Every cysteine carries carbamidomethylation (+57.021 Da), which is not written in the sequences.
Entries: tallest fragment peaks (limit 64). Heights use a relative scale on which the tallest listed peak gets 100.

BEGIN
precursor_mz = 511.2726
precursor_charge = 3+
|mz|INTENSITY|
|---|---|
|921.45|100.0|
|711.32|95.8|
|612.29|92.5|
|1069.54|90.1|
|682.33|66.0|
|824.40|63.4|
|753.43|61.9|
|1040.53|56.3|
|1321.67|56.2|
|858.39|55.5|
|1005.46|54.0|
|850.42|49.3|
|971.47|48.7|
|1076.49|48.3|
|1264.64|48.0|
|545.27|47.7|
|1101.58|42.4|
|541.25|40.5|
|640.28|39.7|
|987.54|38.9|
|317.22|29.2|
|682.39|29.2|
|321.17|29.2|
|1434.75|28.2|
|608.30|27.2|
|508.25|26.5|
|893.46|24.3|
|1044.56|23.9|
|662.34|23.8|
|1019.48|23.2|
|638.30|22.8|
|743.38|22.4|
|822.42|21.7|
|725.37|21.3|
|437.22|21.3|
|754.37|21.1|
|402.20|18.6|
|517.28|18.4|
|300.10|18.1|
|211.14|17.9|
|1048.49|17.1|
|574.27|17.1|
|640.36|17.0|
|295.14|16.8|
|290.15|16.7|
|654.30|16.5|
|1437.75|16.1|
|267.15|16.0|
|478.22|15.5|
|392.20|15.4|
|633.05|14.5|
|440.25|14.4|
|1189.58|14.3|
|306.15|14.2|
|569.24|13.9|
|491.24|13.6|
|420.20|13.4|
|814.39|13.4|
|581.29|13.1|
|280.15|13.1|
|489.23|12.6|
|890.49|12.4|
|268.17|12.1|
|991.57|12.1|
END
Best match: PLGYGGPHAAFFAVK
Probability correct: 99%
Mods: none
Theoretical neutral mass: 1530.7983 Da
Precursor mass error: -1.5 ppm
Backbone bonds with an ion: 11 of 14
Cleavage: one end was not made by the enzyme
Order taken from the database: A13-K15
Matched peaks: b10 = 921.45, y7 = 753.43, y13 = 1321.67, b9 = 850.42, y12 = 1264.64, b6 = 545.27, y11 = 1101.58, y9 = 987.54, y3 = 317.22, y6 = 682.39, y14 = 1434.75, b12²⁺ = 608.30, a10 = 893.46, y10 = 1044.56, a9 = 822.42, internal AAFF = 437.22, a6 = 517.28, b2 = 211.14, internal AAF = 290.15, internal PHA = 306.15, y8 = 890.49, b3 = 268.17

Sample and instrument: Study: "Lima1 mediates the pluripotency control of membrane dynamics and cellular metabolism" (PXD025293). Sample organism: Mus musculus. Recorded for this sample: treatment: proximity-dependent biotinylation of Lima1 interactors; extract: anti-biotin antibody enrichment of biotinylated peptides. Enzymatic digestion was performed using trypsin. Run on timsTOF Pro. The peak lists were processed by MaxQuant, which moves fragments of known charge to their 1+ m/z.